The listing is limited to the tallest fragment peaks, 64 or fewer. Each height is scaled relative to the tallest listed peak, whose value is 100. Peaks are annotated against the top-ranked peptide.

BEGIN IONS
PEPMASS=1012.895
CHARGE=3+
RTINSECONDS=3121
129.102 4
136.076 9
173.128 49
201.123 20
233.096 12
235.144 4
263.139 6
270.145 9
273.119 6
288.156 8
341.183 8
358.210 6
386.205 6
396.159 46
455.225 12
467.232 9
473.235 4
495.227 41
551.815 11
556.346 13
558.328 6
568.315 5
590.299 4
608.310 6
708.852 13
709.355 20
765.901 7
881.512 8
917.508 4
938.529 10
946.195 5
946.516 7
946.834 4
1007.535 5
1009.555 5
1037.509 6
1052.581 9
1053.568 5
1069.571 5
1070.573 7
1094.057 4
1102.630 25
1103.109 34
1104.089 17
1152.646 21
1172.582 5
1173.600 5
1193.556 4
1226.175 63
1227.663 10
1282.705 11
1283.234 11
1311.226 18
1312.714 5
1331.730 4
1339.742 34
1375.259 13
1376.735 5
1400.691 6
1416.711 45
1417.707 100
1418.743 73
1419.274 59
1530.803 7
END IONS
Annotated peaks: y9 1102.630; y9²⁺ 551.815; y18²⁺ 1052.581; y19²⁺ +T 1103.109; y20²⁺ +V 1152.646; y21²⁺ +F 1226.175; y22²⁺ +I 1282.705; y23²⁺ +G 1311.226; y24²⁺ +G 1339.742; y25²⁺ +A 1375.259; b2 +SI 201.123; b3 +S 288.156; b6 +AGG 473.235; y1-H2O 129.102; y11-NH3 1312.714; b3-H2O 270.145; b4-H2O 341.183; b6-H2O 455.225; b7-H2O 568.315; b20-H2O²⁺ 1007.535; a2 173.128; internal SAGG 273.119
Sequence: SISAGGIFVTSAIAREFNIPFLEAERLK, fairly high, 90%
Monoisotopic mass: 3035.6444 Da
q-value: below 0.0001
Source protein: Cell division protein FtsA (Amuc_1101, B2UR42)
Residues: 186-213
Taxon: Akkermansia muciniphila

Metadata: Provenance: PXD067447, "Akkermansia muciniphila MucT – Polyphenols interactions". The sample comes from Akkermansia muciniphila ATCC BAA-835. Experimental condition: strain: MucT (ATCC BAA-835); material: cells; medium: basal medium; treatment: vehicle control; time: 12 h. Enzymatic digestion was performed using trypsin. For these measurements the instrument was Orbitrap Exploris 480 and fragmentation was done by HCD.